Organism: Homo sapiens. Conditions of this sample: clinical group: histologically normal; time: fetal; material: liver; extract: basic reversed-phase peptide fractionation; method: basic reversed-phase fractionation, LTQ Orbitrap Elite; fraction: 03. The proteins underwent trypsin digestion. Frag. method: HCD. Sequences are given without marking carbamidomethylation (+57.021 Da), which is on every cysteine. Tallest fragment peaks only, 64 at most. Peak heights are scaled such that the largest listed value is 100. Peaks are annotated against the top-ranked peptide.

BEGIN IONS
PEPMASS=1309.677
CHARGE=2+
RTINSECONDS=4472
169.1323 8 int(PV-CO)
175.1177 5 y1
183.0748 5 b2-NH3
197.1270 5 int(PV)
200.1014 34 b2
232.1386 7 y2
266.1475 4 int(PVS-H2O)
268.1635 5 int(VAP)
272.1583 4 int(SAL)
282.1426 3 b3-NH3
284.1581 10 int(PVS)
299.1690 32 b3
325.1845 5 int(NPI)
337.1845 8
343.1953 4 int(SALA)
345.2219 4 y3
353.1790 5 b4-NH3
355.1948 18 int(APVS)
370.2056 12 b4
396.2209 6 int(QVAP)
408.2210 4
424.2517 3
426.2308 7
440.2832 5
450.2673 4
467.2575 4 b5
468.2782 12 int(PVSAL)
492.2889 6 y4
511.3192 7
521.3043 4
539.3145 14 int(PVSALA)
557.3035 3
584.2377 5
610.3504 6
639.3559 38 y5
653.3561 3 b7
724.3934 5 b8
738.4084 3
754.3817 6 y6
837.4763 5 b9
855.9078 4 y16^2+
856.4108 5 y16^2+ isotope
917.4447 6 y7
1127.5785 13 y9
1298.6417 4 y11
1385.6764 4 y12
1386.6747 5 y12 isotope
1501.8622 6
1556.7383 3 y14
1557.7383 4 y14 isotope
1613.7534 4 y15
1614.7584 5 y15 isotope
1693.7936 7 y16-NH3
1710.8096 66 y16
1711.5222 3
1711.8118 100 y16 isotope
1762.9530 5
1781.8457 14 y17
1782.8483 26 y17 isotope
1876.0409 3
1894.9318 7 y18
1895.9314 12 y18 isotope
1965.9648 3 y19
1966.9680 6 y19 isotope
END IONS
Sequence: AQVAPVSALAPGGNSGNPIYDFFLGR (confidence 0.99)
Molecular formula: C119H180N32O35; Backbone bonds with an ion: 20 of 25; Protein's organism: Homo sapiens; Observed mass: 2617.339 Da